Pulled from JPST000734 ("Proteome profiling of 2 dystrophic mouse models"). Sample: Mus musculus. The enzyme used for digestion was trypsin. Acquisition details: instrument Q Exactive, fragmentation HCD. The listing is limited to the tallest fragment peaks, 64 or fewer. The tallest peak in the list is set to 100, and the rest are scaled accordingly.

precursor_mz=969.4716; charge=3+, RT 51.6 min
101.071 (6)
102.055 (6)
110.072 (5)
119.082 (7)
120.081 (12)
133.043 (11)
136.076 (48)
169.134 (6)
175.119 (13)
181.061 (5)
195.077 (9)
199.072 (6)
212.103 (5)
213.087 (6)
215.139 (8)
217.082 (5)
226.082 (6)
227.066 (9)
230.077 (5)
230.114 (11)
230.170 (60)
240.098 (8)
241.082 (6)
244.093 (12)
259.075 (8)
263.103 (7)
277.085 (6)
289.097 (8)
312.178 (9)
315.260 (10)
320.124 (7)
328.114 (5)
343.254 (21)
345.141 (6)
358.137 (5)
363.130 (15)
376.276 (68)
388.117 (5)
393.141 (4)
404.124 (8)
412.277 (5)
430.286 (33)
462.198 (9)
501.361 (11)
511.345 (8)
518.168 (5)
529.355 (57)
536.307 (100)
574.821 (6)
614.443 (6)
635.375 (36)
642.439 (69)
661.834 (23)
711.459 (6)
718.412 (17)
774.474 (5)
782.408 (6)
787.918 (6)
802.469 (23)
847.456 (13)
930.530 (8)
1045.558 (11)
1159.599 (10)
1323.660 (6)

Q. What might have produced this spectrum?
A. [TMT6plex]-LSVLC[Carbamidomethyl]QDNYLTQDSEEM[Oxidation]VC[Carbamidomethyl]K[TMT6plex] [0.99]

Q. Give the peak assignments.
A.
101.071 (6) imm(Q)
102.055 (6) imm(E)
110.072 (5) ?
119.082 (7) ?
120.081 (12) ?
133.043 (11) imm(C(cam))
136.076 (48) imm(Y)
169.134 (6) ?
175.119 (13) ?
181.061 (5) ?
195.077 (9) ?
199.072 (6) SE-H2O internal
212.103 (5) TQ-H2O internal
213.087 (6) ?
215.139 (8) LT internal
217.082 (5) SE internal
226.082 (6) ?
227.066 (9) ?
230.077 (5) DN internal
230.114 (11) TQ internal
230.170 (60) tag ion
240.098 (8) ?
241.082 (6) ?
244.093 (12) QD internal
259.075 (8) EM[Oxidation]-H2O internal
263.103 (7) ?
277.085 (6) EM[Oxidation] internal
289.097 (8) C[Carbamidomethyl]Q internal
312.178 (9) ?
315.260 (10) a1+
320.124 (7) ?
328.114 (5) ?
343.254 (21) b1+
345.141 (6) TQD internal
358.137 (5) QDN internal
363.130 (15) ?
376.276 (68) y1+
388.117 (5) ?
393.141 (4) DNY internal
404.124 (8) C[Carbamidomethyl]QD internal
412.277 (5) b2-H2O+
430.286 (33) b2+
462.198 (9) ?
501.361 (11) a3+
511.345 (8) b3-H2O+
518.168 (5) C[Carbamidomethyl]QDN internal
529.355 (57) b3+
536.307 (100) y2+
574.821 (6) ?
614.443 (6) a4+
635.375 (36) y3+
642.439 (69) b4+
661.834 (23) ?
711.459 (6) ?
718.412 (17) y4-CH4SO+
774.474 (5) a5+
782.408 (6) y4+
787.918 (6) ?
802.469 (23) b5+
847.456 (13) y5-CH4SO+
930.530 (8) b6+
1045.558 (11) b7+
1159.599 (10) b8+
1323.660 (6) ?